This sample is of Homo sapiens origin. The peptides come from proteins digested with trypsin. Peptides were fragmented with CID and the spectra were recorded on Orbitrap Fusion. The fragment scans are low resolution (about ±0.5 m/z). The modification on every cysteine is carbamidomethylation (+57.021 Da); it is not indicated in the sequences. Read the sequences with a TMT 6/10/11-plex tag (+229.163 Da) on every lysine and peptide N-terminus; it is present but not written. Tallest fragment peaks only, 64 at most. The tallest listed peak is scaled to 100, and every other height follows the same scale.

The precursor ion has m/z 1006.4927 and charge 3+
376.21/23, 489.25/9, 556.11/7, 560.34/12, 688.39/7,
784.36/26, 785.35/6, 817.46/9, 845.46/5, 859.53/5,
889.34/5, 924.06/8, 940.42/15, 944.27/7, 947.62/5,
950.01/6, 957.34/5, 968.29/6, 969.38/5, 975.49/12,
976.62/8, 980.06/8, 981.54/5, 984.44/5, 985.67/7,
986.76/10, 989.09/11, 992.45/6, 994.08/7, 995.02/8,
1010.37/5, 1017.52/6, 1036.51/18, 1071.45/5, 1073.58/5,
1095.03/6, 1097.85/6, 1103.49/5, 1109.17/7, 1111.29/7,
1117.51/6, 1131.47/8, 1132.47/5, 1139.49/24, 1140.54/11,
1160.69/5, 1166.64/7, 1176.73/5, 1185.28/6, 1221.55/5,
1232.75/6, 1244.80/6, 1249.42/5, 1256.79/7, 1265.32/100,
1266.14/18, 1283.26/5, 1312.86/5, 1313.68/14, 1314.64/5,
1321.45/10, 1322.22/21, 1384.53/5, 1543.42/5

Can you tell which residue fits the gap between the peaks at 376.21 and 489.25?
The step is 113.04; leucine or isoleucine (L/I) has residue mass 113.08 and matches it.

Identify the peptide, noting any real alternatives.
1. YYPMPEEPFCTELNAEEQALK	near certain, 99%

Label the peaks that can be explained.
b_19²⁺ at 1265.32, b_4 at 784.36, b_7 at 1139.49, y_1 at 376.21, b_15²⁺ at 1036.51, y_14²⁺ at 940.42, y_3 at 560.34, b_7 iso1 at 1140.54, b_20²⁺ at 1321.45, y_5 at 817.46, y_2 at 489.25, y_8 at 1131.47, y_4 at 688.39, b_2 at 556.11, y_7 at 1017.52, y_17²⁺ at 1117.51, b_4 iso1 at 785.35, y_8 iso1 at 1132.47, b_6 at 1010.37